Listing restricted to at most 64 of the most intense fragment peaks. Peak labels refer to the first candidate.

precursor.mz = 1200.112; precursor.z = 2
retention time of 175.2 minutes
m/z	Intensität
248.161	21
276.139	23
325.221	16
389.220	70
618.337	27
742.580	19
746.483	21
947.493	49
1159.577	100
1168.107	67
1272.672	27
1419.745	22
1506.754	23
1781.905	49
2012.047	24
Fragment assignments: 248.161 [y2], 947.493 [y8], 1159.577 [y10], 1272.672 [y11], 1419.745 [y12], 1506.754 [y13], 276.139 [b2], 389.220 [b3], 618.337 [b5], 1781.905 [b16]
Hits:
#1 M[Oxidation]KLTQGAFSFLPDLTDEQITK	99%
PTMs: oxidation on M1
Formula: C107H171N25O35S
Backbone bonds with an ion: 10 of 20

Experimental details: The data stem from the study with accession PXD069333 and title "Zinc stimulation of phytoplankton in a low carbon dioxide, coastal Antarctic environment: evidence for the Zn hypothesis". Sample details: organism: marine phytoplankton community (marine metagenome); material: seawater particulate biomass on GFF filter; setting: coastal Antarctic surface ocean, shipboard incubation. Proteins were digested with trypsin. Data were collected on Orbitrap Fusion.